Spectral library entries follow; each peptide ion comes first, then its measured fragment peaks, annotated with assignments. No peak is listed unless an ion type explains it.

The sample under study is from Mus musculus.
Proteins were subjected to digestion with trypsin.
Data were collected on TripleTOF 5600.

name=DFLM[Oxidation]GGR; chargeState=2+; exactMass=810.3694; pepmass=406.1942
m/z;int;Annotation
158.09;0.085;y1-NH3
205.07;0.085;int M[Oxidation]G
235.11;0.833;a2
263.10;0.546;b2
275.15;0.127;y5++
289.17;0.251;y3
348.68;0.085;y6++
372.20;0.336;y4-CH4SO
436.20;0.708;y4
485.29;0.334;y5-CH4SO
523.22;0.085;b4
549.28;1.000;y5
$$$$
Conf.: very likely